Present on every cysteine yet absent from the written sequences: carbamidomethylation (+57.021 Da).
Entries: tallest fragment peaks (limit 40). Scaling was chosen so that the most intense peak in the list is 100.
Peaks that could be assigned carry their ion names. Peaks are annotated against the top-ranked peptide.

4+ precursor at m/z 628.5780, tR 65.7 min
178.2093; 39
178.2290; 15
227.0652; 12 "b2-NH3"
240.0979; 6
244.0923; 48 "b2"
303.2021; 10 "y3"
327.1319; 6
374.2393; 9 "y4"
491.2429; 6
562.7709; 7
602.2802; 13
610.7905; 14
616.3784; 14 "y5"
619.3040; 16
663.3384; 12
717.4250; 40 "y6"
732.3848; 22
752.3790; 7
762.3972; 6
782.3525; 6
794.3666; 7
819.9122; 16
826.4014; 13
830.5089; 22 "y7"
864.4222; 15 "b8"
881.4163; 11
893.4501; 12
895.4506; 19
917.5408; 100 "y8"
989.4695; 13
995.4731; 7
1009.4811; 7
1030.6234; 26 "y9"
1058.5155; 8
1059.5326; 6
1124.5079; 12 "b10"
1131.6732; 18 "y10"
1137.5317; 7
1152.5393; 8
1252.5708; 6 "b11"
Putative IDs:
1. DQVAIHEAMEQQTISITK(+114.04)AGVK 0.99
Formula: C106H179N31O37S | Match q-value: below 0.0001 | Protein match: DNA replication licensing factor MCM6 (MCM6, Q14566) | Protein positions: 469-490 | Taxon: Homo sapiens | Precursor neutral mass: 2510.283 Da

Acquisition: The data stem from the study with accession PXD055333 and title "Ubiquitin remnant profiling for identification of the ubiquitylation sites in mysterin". Species: Homo sapiens. Conditions of this sample: strain: HEK293T; material: cells; genotype: mysterin RING finger mutant (H4014N) overexpression; extract: K-ε-GG ubiquitin remnant peptide enrichment. Digestion enzyme: trypsin. Precursors were fragmented using HCD; instrument: Orbitrap Fusion Lumos.